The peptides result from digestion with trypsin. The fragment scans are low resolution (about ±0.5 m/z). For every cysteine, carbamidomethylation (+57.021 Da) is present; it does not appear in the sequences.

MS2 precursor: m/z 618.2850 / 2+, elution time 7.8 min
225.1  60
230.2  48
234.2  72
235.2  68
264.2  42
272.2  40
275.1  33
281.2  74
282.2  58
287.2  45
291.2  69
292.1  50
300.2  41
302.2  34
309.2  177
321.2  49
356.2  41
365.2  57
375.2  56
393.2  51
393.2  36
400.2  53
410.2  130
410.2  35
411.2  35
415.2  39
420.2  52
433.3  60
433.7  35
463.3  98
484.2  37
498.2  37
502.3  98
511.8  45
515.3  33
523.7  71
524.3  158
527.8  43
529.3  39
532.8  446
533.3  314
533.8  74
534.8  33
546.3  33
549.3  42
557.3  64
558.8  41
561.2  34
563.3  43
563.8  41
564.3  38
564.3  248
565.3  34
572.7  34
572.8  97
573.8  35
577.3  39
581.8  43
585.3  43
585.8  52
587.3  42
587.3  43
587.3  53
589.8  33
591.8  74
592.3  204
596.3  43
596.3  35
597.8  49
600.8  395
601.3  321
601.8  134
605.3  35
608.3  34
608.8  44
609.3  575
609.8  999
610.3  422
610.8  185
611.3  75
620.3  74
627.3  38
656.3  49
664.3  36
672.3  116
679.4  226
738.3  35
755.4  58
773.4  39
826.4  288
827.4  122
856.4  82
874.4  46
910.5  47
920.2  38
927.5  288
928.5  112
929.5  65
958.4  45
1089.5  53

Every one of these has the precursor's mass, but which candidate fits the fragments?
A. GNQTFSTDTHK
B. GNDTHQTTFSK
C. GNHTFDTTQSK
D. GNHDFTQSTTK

C fits best. For the b and y ions, the match counts are 5 for A, 7 for B, 16 for C and 9 for D.

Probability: 0.99
Marked peaks: {"y2": 234.2, "a3": 281.2, "b3-H2O": 291.2, "b3": 309.2, "b4-NH3": 393.2, "b4": 410.2, "y4": 463.3, "y9^2+": 532.8, "y5-H2O": 546.3, "b5": 557.3, "y5": 564.3, "y5 M+1": 565.3, "precursor-H2O^2+": 609.3, "b6": 672.3, "y6": 679.4, "b7-H2O": 755.4, "b7": 773.4, "y7": 826.4, "y7 M+1": 827.4, "b8-H2O": 856.4, "b8": 874.4, "y8-NH3": 910.5, "y8": 927.5, "y8 M+1": 928.5, "b10": 1089.5}